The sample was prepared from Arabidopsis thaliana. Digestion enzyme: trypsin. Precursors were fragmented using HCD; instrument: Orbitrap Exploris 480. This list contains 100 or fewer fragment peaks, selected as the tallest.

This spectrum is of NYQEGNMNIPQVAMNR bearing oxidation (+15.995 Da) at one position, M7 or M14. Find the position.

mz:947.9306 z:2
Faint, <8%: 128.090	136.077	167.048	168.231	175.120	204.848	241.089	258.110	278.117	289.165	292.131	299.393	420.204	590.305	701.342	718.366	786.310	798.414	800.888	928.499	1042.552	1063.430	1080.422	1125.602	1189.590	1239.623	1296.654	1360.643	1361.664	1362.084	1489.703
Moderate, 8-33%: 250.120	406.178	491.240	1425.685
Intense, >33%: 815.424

Take y3 at 420.204, y4 at 491.240 and y7 at 815.424: this evidence fits M7 and not M14. Result: site M7, NYQEGNM(ox)NIPQVAMNR.

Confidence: 99%
Interpreted peaks:
136.077	imm(Y)
175.120	y1
250.120	a2
258.110	int. QE
278.117	b2
289.165	y2
292.131	int. YQ
406.178	b3
420.204	y3
491.240	y4
590.305	y5
701.342	y6-NH3
718.366	y6
815.424	y7
928.499	y8
1042.552	y9
1063.430	b9-NH3
1080.422	b9
1189.590	y10
1296.654	y12-CH4SO
1360.643	y12
1489.703	y13